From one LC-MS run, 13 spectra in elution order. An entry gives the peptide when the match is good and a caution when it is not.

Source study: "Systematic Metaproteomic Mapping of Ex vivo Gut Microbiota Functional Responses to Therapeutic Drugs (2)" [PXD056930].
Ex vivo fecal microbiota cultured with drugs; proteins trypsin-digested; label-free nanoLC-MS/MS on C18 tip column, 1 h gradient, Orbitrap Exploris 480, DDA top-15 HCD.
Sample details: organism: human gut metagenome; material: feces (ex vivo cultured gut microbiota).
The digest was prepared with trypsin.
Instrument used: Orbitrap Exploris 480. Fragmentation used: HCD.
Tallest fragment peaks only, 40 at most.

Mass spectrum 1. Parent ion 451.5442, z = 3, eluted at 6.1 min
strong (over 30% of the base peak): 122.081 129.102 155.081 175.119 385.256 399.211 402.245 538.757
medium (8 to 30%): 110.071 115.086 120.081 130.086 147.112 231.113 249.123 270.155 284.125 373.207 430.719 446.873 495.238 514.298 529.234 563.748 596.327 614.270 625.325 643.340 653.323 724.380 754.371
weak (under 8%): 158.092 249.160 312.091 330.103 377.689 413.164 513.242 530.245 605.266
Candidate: EFSEDRGNKDR
Confidence in the match: highly likely, 95%
Modified residues: none | Elemental formula: C54H85N19O22 | Calculated mass: 1351.6117 Da | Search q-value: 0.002 | Neutral mass: 1351.611 Da
Assignments: y1 175.12, y9^2 538.76, imm(F) 120.08, y7^2 430.72, y6^2 373.21, a2 249.12, y8^2 495.24, y1-NH3 158.09, y9-NH3^2 530.25

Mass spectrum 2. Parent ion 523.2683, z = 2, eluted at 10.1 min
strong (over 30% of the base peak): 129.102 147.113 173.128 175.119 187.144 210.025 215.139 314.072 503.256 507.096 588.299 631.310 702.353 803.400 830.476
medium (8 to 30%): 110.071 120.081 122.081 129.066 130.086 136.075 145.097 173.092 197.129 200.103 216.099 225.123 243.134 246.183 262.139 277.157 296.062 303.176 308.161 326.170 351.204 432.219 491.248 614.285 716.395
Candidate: ELTAQAEQR
Confidence in the match: almost certain, 99%
Modified residues: none | Elemental formula: C42H72N14O17 | Calculated mass: 1044.5200 Da | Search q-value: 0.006 | Neutral mass: 1044.522 Da
Assignments: a2 215.14, y7 803.40, y4 503.26, y6 702.35, y5 631.31, y1 175.12, y2 303.18, b3-H2O 326.17, y5-NH3 614.29, b2 243.13, y3 432.22, b2-H2O 225.12

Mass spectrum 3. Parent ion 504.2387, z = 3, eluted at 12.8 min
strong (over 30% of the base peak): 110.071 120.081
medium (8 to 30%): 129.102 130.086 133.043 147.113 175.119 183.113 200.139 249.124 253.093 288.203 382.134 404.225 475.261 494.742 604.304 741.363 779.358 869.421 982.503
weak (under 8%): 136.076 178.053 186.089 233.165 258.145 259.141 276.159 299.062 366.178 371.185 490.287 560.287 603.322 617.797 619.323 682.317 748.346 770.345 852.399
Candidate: no reliable match
Neutral mass: 1509.694 Da

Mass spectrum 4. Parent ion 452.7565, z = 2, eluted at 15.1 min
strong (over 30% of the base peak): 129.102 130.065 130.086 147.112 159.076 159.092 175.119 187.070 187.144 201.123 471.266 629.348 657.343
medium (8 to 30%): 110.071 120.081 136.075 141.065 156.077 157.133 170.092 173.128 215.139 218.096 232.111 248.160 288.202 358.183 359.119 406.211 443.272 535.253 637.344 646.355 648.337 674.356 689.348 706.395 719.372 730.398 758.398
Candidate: RSNLWTK
Confidence in the match: more likely than not, 70%
Neutral mass: 903.498 Da
Assignments: y1-H2O 129.10, y1 147.11, imm(W) 159.09, b4 471.27, y1-NH3 130.09, a5 629.35, b5 657.34, y2 248.16, a4 443.27, a6 730.40, b3 358.18, b6 758.40
Apparently also in the isolation window: DAALEC(+57.02)VK/2 at m/z 453.22, with b2 187.07, y3 406.21, y4 535.25, y5 648.34, y6 719.37

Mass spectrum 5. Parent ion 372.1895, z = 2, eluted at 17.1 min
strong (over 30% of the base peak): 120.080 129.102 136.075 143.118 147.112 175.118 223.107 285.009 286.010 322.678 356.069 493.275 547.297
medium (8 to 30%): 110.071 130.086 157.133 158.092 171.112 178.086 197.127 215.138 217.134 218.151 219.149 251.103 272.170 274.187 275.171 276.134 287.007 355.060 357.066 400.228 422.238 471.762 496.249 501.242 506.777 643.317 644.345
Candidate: SYAFGAK
Confidence in the match: highly likely, 85%
Modified residues: none | Elemental formula: C35H50N8O10 | Calculated mass: 742.3650 Da | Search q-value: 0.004 | Neutral mass: 742.364 Da
Assignments: a2 223.11, imm(Y) 136.08, imm(F) 120.08, y1-H2O 129.10, y1 147.11, y5 493.28, y3 275.17, AFG internal 276.13, y1-NH3 130.09, y4 422.24, y2 218.15, b2 251.10

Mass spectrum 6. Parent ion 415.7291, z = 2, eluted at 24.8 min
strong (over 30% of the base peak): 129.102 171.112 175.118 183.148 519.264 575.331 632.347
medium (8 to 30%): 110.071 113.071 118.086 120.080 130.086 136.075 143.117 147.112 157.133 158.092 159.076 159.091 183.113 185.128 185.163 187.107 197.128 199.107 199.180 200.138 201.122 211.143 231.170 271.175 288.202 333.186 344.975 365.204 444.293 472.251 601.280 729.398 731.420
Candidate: TPLWASR
Confidence in the match: highly likely, 90%
Modified residues: none | Elemental formula: C38H59N11O10 | Calculated mass: 829.4446 Da | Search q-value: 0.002 | Neutral mass: 829.444 Da
Assignments: y4 519.26, y5 632.35, y1 175.12, PL-CO internal 183.15, a2 171.11, y3 333.19, b2 199.11, PL internal 211.14, y6^2 365.20, AS internal 159.08, y6 729.40, y1-NH3 158.09, imm(W) 159.09

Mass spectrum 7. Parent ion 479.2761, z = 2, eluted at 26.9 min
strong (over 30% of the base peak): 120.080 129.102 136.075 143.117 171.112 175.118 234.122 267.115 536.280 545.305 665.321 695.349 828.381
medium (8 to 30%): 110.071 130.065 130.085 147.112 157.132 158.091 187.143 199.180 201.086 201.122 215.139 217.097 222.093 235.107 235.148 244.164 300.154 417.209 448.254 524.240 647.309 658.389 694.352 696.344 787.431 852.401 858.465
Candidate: VAELPPGFK
Confidence in the match: highly likely, 95%
Modified residues: none | Elemental formula: C46H72N10O12 | Calculated mass: 956.5331 Da | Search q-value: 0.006 | Neutral mass: 956.538 Da
Assignments: y5 545.31, imm(F) 120.08, y1-H2O 129.10, a2 143.12, b2 171.11, y1 147.11, y4 448.25, y8 858.47, y1-NH3 130.09, b3 300.15, y6 658.39, y7 787.43

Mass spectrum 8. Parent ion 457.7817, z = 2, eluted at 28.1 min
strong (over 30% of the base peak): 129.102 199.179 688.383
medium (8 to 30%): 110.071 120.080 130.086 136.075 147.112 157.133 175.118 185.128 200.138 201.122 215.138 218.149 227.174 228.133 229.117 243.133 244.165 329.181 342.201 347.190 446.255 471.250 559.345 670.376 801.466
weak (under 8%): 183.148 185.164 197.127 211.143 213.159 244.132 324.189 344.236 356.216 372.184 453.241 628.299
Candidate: LIELVEAK
Confidence in the match: almost certain, 99%
Modified residues: none | Elemental formula: C42H75N9O13 | Calculated mass: 913.5484 Da | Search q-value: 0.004 | Neutral mass: 913.549 Da
Assignments: a2 199.18, y1-H2O 129.10, y6 688.38, IE internal 243.13, y2 218.15, b2 227.17, y1 147.11, y2-H2O 200.14, y3-H2O 329.18, IE-CO internal 215.14, y2-NH3 201.12, y3 347.19, y4 446.26, y7 801.47, VE internal 229.12, y5 559.35, ELV internal 342.20, y1-NH3 130.09, y6-H2O 670.38, b3 356.22, LV-CO internal 185.16, LV internal 213.16, ELV-H2O internal 324.19

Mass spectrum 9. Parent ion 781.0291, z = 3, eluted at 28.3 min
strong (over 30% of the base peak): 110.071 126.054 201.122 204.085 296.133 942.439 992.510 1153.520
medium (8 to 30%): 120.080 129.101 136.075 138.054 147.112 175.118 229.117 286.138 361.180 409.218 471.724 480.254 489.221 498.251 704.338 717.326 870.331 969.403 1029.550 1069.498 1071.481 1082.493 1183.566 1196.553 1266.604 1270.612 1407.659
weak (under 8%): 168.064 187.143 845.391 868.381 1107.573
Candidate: no confident match
Neutral mass: 2340.065 Da

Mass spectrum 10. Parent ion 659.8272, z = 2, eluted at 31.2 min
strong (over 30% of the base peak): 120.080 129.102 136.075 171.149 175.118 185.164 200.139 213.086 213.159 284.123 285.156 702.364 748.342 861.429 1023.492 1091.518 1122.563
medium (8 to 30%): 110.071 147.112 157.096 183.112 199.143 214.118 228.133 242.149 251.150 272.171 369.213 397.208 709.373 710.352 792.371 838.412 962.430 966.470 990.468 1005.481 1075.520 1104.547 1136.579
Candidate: NLTELSEDELR
Confidence in the match: highly likely, 90%
Modified residues: none | Elemental formula: C54H91N15O23 | Calculated mass: 1317.6412 Da | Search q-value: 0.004 | Neutral mass: 1317.640 Da
Assignments: a2 200.14, y9 1091.52, y7 861.43, y6 748.34, y1 175.12, y8 990.47, b2 228.13

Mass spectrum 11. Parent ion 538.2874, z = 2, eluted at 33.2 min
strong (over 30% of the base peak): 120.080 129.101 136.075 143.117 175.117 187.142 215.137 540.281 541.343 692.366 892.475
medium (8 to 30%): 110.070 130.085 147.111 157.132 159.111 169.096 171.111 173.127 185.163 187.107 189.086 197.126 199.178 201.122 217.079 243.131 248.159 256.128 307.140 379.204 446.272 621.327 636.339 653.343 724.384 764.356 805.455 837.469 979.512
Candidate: none found
Neutral mass: 1074.560 Da

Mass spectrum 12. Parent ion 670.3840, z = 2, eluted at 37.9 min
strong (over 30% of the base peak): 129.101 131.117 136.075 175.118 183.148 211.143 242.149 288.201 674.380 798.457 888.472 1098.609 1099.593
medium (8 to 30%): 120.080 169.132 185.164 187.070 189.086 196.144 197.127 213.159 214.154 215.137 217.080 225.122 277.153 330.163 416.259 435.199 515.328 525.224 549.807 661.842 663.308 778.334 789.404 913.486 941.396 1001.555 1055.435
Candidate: IQPLVDGTLDIR
Confidence in the match: almost certain, 99%
Modified residues: none | Elemental formula: C59H102N16O19 | Calculated mass: 1338.7507 Da | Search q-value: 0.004 | Neutral mass: 1338.753 Da
Assignments: y10 1098.61, y2 288.20, PL-CO internal 183.15, y8 888.47, b2 242.15, PL internal 211.14, y1 175.12, y6 674.38, y7 789.40, TL-H2O internal 197.13, a2 214.15, b2-NH3 225.12, y9 1001.56, TLD internal 330.16, TL internal 215.14, y10^2 549.81, LV-CO internal 185.16, LV internal 213.16
Apparently also in the isolation window: SEPIKGDLLNYDEVMER/3 at m/z 669.99, with b2 217.08, y3 435.20, y5 663.31, y6 778.33, y7 941.40, y8 1055.44

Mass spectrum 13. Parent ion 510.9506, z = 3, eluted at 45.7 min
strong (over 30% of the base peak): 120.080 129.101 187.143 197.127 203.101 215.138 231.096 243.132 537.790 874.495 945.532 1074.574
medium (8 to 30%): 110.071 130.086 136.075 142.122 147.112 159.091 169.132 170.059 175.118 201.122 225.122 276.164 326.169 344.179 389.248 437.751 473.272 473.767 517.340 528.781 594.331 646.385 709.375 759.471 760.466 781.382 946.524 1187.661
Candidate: ETLLELINSETIR
Confidence in the match: more likely than not, 75%
Neutral mass: 1529.830 Da
Assignments: b2 231.10, y9 1074.57, y8 945.53, a2 203.10, y9^2 537.79, y8^2 473.27, y10 1187.66, y10^2 594.33, y1 175.12, y3 389.25, y9-H2O^2 528.78, b3 344.18, b3-H2O 326.17